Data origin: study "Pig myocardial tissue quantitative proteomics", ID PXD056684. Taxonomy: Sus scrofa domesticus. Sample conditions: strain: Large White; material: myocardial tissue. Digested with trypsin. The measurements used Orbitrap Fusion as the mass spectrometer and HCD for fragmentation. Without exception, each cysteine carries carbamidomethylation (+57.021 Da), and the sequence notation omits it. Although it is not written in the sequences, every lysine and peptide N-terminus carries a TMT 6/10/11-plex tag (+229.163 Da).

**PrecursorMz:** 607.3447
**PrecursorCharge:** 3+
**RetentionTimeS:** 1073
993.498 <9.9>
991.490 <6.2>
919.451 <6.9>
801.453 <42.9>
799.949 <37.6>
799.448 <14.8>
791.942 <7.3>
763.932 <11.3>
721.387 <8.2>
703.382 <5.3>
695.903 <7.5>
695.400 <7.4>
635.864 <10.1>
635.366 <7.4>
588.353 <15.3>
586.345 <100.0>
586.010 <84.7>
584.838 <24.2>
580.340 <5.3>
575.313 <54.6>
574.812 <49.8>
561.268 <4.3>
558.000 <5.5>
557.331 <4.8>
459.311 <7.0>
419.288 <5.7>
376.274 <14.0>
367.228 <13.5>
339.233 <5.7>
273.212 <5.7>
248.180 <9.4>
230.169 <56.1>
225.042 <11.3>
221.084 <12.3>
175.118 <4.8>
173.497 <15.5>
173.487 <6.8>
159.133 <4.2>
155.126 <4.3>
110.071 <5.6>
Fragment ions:
y1: 376.274
b1: 367.228
b3(2+): 419.288
b6(2+): 584.838
y2-CH4SO: 459.311
y3-CH4SO: 588.353
y4-CH4SO: 703.382
y6-CH4SO: 919.451
a1: 339.233
p-CH4SO(3+): 586.010
imm(H): 110.071
whole tag: 230.169
p-CH4SO(3+)+i: 586.345
Rank 1: HLKSEDEM(+15.99)K
Chance of being right: 0.90
Close rivals: none
Modifications: oxidation on M8
Elemental formula: C70[13C]12H137N16[15N]3O24S
Calculated monoisotopic mass: 1819.0118 Da
Mass error: +0.2 ppm
Matched intensity: 48%
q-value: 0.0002
Order not fixed by the main ion series: L2-K3, S4-D6, E7-M8